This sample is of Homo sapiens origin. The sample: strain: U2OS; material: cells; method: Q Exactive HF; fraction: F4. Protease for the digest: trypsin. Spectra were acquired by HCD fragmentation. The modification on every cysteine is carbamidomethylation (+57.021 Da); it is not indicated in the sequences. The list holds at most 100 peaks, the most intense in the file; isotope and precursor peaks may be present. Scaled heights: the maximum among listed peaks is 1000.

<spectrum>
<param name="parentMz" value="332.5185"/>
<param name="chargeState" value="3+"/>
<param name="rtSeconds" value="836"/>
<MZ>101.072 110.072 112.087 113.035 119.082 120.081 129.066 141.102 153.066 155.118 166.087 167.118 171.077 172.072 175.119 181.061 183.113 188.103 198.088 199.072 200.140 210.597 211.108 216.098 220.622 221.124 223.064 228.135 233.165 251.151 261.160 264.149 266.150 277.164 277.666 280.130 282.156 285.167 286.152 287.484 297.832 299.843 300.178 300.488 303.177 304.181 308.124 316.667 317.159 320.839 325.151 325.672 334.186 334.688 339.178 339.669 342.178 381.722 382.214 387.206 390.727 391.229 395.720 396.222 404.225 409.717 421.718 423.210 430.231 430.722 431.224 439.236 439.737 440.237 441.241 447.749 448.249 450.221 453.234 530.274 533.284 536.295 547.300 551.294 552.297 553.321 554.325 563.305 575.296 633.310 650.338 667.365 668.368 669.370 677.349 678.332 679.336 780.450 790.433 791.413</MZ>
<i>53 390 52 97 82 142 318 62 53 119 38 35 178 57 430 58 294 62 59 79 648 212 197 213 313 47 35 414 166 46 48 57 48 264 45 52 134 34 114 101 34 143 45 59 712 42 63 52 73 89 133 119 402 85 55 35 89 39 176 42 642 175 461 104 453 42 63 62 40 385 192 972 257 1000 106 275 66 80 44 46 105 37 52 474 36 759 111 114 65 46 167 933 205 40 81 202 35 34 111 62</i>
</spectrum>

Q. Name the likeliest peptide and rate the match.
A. TNLNLHQR (near certain, 99%)

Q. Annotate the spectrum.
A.
  440.237 y3
  439.236 y7-17^2+
  667.365 y5
  553.321 y4
  303.177 y2
  200.140 int. NL-28
  390.727 y6^2+
  175.119 y1
  228.135 int. NL
  334.186 y5^2+
  110.072 Imm-H
  220.622 y3^2+
  447.749 y7^2+
  277.164 y4^2+
  439.737 y7-17^2+ iso1
  216.098 b2
  668.368 y5 iso1
  382.214 y6-17^2+
  391.229 y6^2+ iso1
  650.338 y5-17
  325.672 y5-17^2+
  286.152 y2-17
  554.325 y4 iso1
  441.241 y3 iso1
  342.178 int. NLN
  334.688 y5^2+ iso1
  199.072 b2-17
  448.249 y7^2+ iso1
  423.210 y3-17
  188.103 a2
  198.088 b2-18
  101.072 Imm-Q
  112.087 Imm-R-17
  221.124 y3^2+ iso1
  251.151 int. LH
  277.666 y4^2+ iso1
  304.181 y2 iso1
  669.370 y5 iso2
  536.295 y4-17
  780.450 y6
  285.167 y2-18

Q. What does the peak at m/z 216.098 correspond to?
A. The annotation at m/z 216.098 is b2, which stands for the first 2 residues (TN), charge 1+.

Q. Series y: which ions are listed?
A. y1, y2, y3, y4, y5, y6 and y7.

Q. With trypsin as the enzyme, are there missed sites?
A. It has none.

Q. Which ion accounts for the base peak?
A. For m/z 440.237, the assignment is y3: the last 3 residues (HQR), charge 1+.